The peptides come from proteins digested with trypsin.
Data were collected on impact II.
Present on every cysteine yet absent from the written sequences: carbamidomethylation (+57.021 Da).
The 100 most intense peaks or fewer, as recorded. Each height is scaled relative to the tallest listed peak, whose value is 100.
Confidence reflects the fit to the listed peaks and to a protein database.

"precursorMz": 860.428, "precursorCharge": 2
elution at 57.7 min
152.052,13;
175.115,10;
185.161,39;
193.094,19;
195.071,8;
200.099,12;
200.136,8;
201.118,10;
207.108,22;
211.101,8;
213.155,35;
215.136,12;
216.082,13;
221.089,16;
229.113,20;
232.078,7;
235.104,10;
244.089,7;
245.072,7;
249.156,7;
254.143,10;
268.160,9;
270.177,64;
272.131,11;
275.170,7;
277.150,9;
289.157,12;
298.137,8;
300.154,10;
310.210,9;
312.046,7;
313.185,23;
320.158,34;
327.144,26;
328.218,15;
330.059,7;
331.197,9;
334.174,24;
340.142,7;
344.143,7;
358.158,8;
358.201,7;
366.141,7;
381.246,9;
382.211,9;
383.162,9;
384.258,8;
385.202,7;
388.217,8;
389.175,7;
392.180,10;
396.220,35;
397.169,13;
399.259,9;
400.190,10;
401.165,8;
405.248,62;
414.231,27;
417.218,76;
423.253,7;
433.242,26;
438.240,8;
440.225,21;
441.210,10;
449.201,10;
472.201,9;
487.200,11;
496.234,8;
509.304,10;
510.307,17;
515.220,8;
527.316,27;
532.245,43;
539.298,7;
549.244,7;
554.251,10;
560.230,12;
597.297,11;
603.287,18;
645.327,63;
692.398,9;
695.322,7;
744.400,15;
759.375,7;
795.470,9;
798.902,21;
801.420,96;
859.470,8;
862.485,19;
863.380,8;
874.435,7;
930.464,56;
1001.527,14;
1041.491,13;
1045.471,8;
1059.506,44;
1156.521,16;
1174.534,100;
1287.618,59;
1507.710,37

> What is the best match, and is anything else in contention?
IVGYLDEEGVLDQNR - confident, 99%

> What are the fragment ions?
y10 1174.53, y7 801.42, y3 417.22, b3 270.18, y5 645.33, a4 405.25, y11 1287.62, y8 930.46, y9 1059.51, y4 532.25, y13 1507.71, b2 213.16, int VGY 320.16, b4 433.24, int GYL 334.17, y10-H2O 1156.52, y6 744.40, y9-H2O 1041.49, y2 289.16, int LDEE 487.20, y2-NH3 272.13, y3-NH3 400.19, int GYLD 449.20, int YLD 392.18, y4-NH3 515.22, int LDE 358.16

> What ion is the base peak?
Peak at m/z 1174.534, assigned y10: the last 10 residues (DEEGVLDQNR), charge 1+.